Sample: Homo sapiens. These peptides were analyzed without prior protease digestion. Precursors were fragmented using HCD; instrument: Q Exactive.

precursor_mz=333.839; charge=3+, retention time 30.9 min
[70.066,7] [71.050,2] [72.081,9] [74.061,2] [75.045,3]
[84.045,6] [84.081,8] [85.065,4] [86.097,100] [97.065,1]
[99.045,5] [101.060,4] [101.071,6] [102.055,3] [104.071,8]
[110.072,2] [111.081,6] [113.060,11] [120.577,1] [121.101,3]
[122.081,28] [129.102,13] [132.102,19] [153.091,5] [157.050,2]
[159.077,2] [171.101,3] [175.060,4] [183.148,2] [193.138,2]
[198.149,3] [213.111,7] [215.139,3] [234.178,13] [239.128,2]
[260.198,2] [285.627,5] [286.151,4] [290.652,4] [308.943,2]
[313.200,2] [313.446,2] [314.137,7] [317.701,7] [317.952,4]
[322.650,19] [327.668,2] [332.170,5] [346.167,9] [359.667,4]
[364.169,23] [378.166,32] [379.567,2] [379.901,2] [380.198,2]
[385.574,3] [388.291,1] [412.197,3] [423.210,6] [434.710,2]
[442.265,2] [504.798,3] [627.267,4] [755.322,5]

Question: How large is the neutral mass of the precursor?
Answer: The value is 998.495 Da, the product of (m/z − 1.00728) and 3.

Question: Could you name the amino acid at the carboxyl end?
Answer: L/I, leucine or isoleucine.

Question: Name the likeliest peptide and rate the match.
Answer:
1. REHM(+15.99)GQLL	99%

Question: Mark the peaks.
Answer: 84.05 = immonium E-H2O, 86.10 = immonium L/I, 101.07 = immonium Q, 102.06 = immonium E, 110.07 = immonium H, 132.10 = y1, 285.63 = b4^2+, 286.15 = b2, 314.14 = b5^2+, 378.17 = b6^2+, 423.21 = b3, 434.71 = b7^2+, 627.27 = b5, 755.32 = b6

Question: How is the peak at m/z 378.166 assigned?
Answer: m/z 378.166 is assigned as b6^2+, that is, the first 6 residues (REHMGQ), charge 2+.

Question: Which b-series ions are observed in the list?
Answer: b2, b3, b4, b5, b6 and b7.